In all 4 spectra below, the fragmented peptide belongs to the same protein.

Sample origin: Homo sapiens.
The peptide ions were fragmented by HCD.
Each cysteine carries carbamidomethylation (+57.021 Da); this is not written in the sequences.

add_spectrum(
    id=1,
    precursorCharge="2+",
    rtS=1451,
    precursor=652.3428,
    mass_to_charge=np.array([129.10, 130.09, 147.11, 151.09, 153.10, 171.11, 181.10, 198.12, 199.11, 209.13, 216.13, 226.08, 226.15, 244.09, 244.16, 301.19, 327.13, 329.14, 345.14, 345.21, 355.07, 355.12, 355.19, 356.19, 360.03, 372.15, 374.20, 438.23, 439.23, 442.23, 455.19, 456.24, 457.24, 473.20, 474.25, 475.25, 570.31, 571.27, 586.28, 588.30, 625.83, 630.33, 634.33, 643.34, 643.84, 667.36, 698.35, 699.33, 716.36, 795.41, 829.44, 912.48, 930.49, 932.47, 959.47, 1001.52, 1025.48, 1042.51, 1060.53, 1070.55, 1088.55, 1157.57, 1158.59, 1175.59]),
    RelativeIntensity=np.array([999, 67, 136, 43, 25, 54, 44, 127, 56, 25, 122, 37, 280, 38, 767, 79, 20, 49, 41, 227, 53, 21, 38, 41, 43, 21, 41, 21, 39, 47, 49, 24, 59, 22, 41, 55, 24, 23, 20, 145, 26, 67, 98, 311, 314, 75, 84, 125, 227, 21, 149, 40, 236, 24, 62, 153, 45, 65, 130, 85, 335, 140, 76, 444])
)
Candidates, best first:
1. KSSATIQNETPK (prob. 99%)
Ions assigned:
| m/z | ion |
|---|---|
| 129.10 | y1-18 |
| 130.09 | y1-17 |
| 147.11 | y1 |
| 198.12 | b2-18 |
| 199.11 | b2-17 |
| 216.13 | b2 |
| 226.08 | internal NE-18 |
| 226.15 | y2-18 |
| 244.09 | internal NE |
| 244.16 | y2 |
| 327.13 | internal NET-18 |
| 345.14 | internal NET |
| 345.21 | y3 |
| 356.19 | b4-18 |
| 372.15 | internal QNE |
| 374.20 | b4 |
| 456.24 | y4-18 |
| 457.24 | b5-18 |
| 473.20 | internal QNET |
| 474.25 | y4 |
| 475.25 | b5 |
| 571.27 | y5-17 |
| 588.30 | y5 |
| 643.34 | precursor-18(2+) |
| 643.84 | precursor-18(2+) iso1 |
| 698.35 | y6-18 |
| 699.33 | y6-17 |
| 716.36 | y6 |
| 829.44 | y7 |
| 912.48 | y8-18 |
| 930.49 | y8 |
| 959.47 | b9 |
| 1001.52 | y9 |
| 1042.51 | b10-18 |
| 1060.53 | b10 |
| 1070.55 | y10-18 |
| 1088.55 | y10 |
| 1157.57 | b11 |
| 1175.59 | y11 |

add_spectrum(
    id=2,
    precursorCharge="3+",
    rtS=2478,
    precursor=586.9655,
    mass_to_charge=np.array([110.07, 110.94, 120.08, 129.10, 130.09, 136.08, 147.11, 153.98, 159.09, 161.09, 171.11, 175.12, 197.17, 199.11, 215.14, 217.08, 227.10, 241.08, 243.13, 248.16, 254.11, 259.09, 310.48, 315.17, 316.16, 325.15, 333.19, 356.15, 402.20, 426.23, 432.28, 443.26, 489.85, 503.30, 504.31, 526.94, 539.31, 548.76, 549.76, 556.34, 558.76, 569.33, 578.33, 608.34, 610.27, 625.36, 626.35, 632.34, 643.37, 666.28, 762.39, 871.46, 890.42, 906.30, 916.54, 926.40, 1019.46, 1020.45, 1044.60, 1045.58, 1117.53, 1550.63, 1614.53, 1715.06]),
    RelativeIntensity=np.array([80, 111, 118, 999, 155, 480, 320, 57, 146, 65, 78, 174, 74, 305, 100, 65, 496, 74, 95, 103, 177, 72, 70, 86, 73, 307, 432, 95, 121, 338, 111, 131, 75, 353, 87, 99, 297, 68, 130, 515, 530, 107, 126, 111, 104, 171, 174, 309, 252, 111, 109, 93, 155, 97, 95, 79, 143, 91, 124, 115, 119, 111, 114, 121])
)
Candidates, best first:
1. KISNLSPEEEQ[Deamidated]GLWK (prob. 99%)
Ions assigned:
| m/z | ion |
|---|---|
| 129.10 | y1-18 |
| 130.09 | y1-17 |
| 147.11 | y1 |
| 159.09 | W immonium |
| 171.11 | internal GL |
| 199.11 | internal PE-28 |
| 227.10 | internal PE |
| 241.08 | internal EE-18 |
| 259.09 | internal EE |
| 315.17 | internal ISN |
| 316.16 | y2-17 |
| 333.19 | y2 |
| 356.15 | internal PEE |
| 402.20 | internal SNLS |
| 426.23 | b4-17 |
| 443.26 | b4 |
| 503.30 | y4 |
| 539.31 | b5-17 |
| 549.76 | y9-18(2+) |
| 556.34 | b5 |
| 558.76 | y9(2+) |
| 625.36 | b6-18 |
| 626.35 | b6-17 |
| 632.34 | y5 |
| 643.37 | b6 |
| 890.42 | y7 |
| 1019.46 | y8 |

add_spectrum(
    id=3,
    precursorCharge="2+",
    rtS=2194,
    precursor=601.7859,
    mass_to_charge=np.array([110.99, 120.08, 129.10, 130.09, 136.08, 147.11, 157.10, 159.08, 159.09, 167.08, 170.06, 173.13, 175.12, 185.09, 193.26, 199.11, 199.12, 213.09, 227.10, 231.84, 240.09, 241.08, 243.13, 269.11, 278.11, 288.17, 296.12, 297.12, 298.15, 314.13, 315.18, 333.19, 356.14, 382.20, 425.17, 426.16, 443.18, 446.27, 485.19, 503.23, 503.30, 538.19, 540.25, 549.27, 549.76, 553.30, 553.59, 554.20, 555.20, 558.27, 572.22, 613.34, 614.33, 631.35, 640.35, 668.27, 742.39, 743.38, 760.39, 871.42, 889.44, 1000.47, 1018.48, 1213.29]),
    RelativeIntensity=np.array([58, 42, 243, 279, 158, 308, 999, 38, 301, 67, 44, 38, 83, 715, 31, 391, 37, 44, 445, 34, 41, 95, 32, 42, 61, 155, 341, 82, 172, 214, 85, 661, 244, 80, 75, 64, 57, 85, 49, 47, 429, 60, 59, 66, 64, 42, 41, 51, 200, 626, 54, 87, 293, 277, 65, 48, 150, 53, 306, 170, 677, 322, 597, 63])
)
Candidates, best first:
1. SPEEEQGLWK (prob. 99%)
Ions assigned:
| m/z | ion |
|---|---|
| 129.10 | y1-18 |
| 130.09 | y1-17 |
| 147.11 | y1 |
| 157.10 | a2 |
| 159.09 | W immonium |
| 167.08 | b2-18 |
| 185.09 | b2 |
| 199.11 | internal PE-28 |
| 227.10 | internal PE |
| 296.12 | b3-18 |
| 314.13 | b3 |
| 315.18 | y2-18 |
| 333.19 | y2 |
| 356.14 | internal PEE |
| 425.17 | b4-18 |
| 443.18 | b4 |
| 446.27 | y3 |
| 485.19 | internal PEEE |
| 503.30 | y4 |
| 549.27 | y9-18(2+) |
| 549.76 | y9-17(2+) |
| 558.27 | y9(2+) |
| 572.22 | b5 |
| 614.33 | y5-17 |
| 631.35 | y5 |
| 743.38 | y6-17 |
| 760.39 | y6 |
| 871.42 | y7-18 |
| 889.44 | y7 |
| 1000.47 | y8-18 |
| 1018.48 | y8 |

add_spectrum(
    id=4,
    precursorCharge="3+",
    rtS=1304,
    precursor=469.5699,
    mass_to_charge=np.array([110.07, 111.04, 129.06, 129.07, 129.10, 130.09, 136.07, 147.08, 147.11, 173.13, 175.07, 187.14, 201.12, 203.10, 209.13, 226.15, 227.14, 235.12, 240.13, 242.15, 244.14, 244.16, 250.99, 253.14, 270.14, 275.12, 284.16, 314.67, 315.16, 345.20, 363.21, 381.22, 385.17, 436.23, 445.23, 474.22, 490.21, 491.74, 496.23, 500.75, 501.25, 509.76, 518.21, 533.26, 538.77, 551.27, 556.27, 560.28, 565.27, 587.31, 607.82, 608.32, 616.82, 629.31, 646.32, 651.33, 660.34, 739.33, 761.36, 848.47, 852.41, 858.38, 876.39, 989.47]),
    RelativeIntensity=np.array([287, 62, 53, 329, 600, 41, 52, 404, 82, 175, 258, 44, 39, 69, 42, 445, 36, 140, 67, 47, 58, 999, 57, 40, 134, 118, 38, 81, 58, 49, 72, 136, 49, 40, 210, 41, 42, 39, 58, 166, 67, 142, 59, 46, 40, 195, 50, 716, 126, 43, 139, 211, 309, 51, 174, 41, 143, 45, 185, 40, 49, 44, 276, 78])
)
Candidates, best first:
1. SSLTEKDQHHPK (prob. 99%)
Ions assigned:
| m/z | ion |
|---|---|
| 110.07 | H immonium |
| 129.10 | y1-18 |
| 130.09 | y1-17 |
| 147.08 | a2 |
| 147.11 | y1 |
| 173.13 | internal SL-28 |
| 175.07 | b2 |
| 201.12 | internal SL |
| 226.15 | y2-18 |
| 227.14 | y2-17 |
| 235.12 | internal HP |
| 244.16 | y2 |
| 270.14 | b3-18 |
| 275.12 | internal HH |
| 314.67 | b6-18(2+) |
| 315.16 | b6-17(2+) |
| 363.21 | y3-18 |
| 381.22 | y3 |
| 436.23 | y7-18(2+) |
| 445.23 | y7(2+) |
| 474.22 | internal TEKD |
| 500.75 | y8-18(2+) |
| 501.25 | y8-17(2+) |
| 509.76 | y8(2+) |
| 518.21 | internal DQHH |
| 551.27 | y9-18(2+) |
| 560.28 | y9(2+) |
| 607.82 | y10-18(2+) |
| 616.82 | y10(2+) |
| 629.31 | b6-17 |
| 651.33 | y11-18(2+) |
| 660.34 | y11(2+) |
| 761.36 | b7 |

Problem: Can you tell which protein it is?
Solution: Protein FAM76B (FAM76B, Q5HYJ3).

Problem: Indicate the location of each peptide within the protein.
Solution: SSLTEKDQHHPK (159-170), KISNLSPEEEQGLWK (188-202), SPEEEQGLWK (193-202), KSSATIQNETPK (206-217).

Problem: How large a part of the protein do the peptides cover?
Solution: covered=39; length=339 residues; coverage=12%